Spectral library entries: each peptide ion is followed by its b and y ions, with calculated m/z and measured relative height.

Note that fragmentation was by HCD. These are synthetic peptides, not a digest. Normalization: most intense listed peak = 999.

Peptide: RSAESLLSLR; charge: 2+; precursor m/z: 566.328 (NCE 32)
175.119	999	y1
244.140	42	b2
288.203	53	y2
315.178	25	b3
322.672	27	b6++
375.235	59	y3
379.214	52	b7++
422.730	91	b8++
444.220	200	b4
488.319	57	y4
531.252	88	b5
601.403	40	y5
644.336	286	b6
688.435	239	y6
757.420	284	b7
817.478	61	y7
844.452	258	b8
888.515	146	y8
957.536	290	b9
975.547	417	y9

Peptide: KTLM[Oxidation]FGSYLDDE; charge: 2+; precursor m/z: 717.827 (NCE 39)
148.060	999	y1
230.150	55	b2
263.087	726	y2
343.234	62	b3
347.683	18	b6++
378.114	82	y3
490.269	80	b4
491.198	22	y4
637.338	51	b5
694.359	71	b6
781.391	183	b7
944.455	170	b8
1057.539	15	b9
1172.566	19	b10

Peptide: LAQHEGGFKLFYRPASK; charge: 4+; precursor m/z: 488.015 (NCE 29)
147.113	120	y1
185.128	243	b2
201.621	3	y4++
225.627	9	b4++
234.145	24	y2
290.148	6	b5++
313.187	23	b3
361.203	22	y6++
370.554	17	y9+++
402.235	45	y4
419.577	17	y10+++
434.737	115	y7++
438.584	13	y11+++
450.246	33	b4
457.591	117	y12+++
484.751	75	b9++
491.279	231	y8++
500.605	50	y13+++
516.609	23	b13+++
541.293	53	b10++
546.291	777	y14+++
548.960	6	b14+++
555.327	57	y9++
572.639	16	b15+++
579.289	46	b5
588.978	182	y15+++
601.649	140	b16+++
612.657	999	y16+++
628.861	11	y10++
657.372	19	y11++
685.883	133	y12++
693.331	30	b7
721.399	116	y6
750.404	187	y13++
774.410	11	b13++
818.933	189	y14++
840.400	38	b8
868.468	160	y7
968.495	8	b9
981.552	74	y8

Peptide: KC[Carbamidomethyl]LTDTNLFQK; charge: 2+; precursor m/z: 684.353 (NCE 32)
147.113	489	y1
275.171	571	y2
289.133	553	b2
360.173	16	b6++
402.217	234	b3
417.195	66	b7++
422.240	720	y3
473.737	113	b8++
503.265	108	b4
535.324	239	y4
547.271	16	b9++
611.300	80	b10++
618.292	257	b5
620.306	67	y10++
649.367	187	y5
719.339	131	b6
750.414	540	y6
833.382	581	b7
865.441	373	y7
946.466	616	b8
966.489	928	y8
1079.573	999	y9
1093.535	391	b9
1221.593	160	b10
1239.604	845	y10

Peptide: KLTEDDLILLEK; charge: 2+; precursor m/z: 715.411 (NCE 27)
147.113	195	y1
242.186	190	b2
276.155	287	y2
343.234	49	b3
389.239	239	y3
464.753	23	b8++
472.277	44	b4
502.324	259	y4
521.295	52	b9++
577.837	14	b10++
587.304	62	b5
594.822	13	y10++
615.408	65	y5
642.358	15	b11++
651.364	12	y11++
702.330	70	b6
728.492	130	y6
815.415	121	b7
843.519	104	y7
928.499	348	b8
958.546	169	y8
1041.583	371	b9
1087.588	193	y9
1154.667	253	b10
1188.636	999	y10
1283.709	167	b11
1301.720	470	y11

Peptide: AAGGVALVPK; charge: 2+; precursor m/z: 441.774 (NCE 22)
143.081	566	b2
147.113	75	y1
200.103	91	b3
244.166	426	y2
257.124	68	b4
343.234	72	y3
356.193	133	b5
370.737	81	y8++
406.255	91	y9++
427.230	40	b6
456.318	62	y4
527.355	309	y5
540.314	77	b7
626.424	85	y6
639.382	94	b8
683.445	101	y7
740.466	999	y8
811.504	73	y9

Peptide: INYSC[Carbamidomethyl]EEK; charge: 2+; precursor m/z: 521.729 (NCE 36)
147.113	159	y1
228.134	561	b2
276.155	363	y2
391.198	30	b3
405.198	205	y3
408.166	12	y6++
565.229	620	y4
652.261	999	y5
815.324	936	y6
929.367	773	y7

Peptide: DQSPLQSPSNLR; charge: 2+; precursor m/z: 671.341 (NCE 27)
175.119	54	y1
244.093	629	b2
288.203	35	y2
331.125	333	b3
401.214	23	y7++
402.246	17	y3
428.178	30	b4
457.756	23	y8++
489.278	25	y4
506.283	999	y9++
549.799	524	y10++
586.331	438	y5
613.828	8	y11++
669.320	52	b6
673.363	634	y6
756.352	49	b7
801.421	324	y7
914.505	80	y8
1011.558	562	y9
1054.480	3	b10
1098.590	229	y10
1167.564	5	b11

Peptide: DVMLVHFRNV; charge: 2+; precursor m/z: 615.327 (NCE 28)
118.086	26	y1
215.103	359	b2
232.129	22	y2
336.682	178	y5++
346.143	715	b3
386.217	131	y6++
388.230	124	y3
442.759	199	y7++
459.227	409	b4
499.766	100	b8++
508.279	643	y8++
535.299	352	y4
556.787	96	b9++
557.813	140	y9++
558.296	141	b5
672.358	999	y5
695.354	107	b6
771.426	643	y6
842.423	47	b7
884.510	341	y7
998.524	25	b8
1015.551	218	y8

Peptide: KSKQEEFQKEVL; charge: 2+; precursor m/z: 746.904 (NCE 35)
132.102	130	y1
216.134	235	b2
231.170	162	y2
344.229	147	b3
488.308	179	y4
503.254	73	b8++
567.301	251	b9++
601.330	127	b5
631.822	999	b10++
681.357	523	b11++
730.373	248	b6
877.441	245	b7
1005.500	460	b8
1133.595	107	b9

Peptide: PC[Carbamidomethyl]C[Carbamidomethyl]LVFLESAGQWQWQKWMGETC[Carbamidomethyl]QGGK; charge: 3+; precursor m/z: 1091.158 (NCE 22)
258.091	445	b2
261.156	113	y3
389.214	52	y4
418.121	248	b3
531.205	499	b4
630.274	823	b5
650.293	105	y6
777.342	337	b6
798.358	133	y13++
836.357	228	y8
862.388	138	y14++
890.426	316	b7
955.427	138	y15++
967.397	121	y9
1019.457	279	y16++
1019.469	279	b8
1047.967	331	y17++
1083.486	248	y18++
1106.501	98	b9
1127.002	406	y19++
1153.038	56	b18++
1177.538	71	b10
1191.523	500	y20++
1218.558	68	b19++
1234.559	56	b11
1248.065	378	y21++
1281.571	75	y11
1311.590	46	b21++
1321.599	999	y22++
1362.618	104	b12
1371.134	387	y23++
1427.676	112	y24++
1507.691	302	y25++

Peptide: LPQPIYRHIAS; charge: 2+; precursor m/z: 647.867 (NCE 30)
177.087	8	y2
211.144	134	b2
290.171	8	y3
339.203	140	b3
436.255	19	b4
478.769	151	y8++
503.285	135	b8++
542.799	25	y9++
549.340	13	b5
559.827	92	b9++
583.331	42	y5
591.325	393	y10++
595.346	97	b10++
746.394	71	y6
859.478	44	y7
868.504	11	b7
956.531	999	y8
1005.563	41	b8
1084.590	144	y9
1181.643	23	y10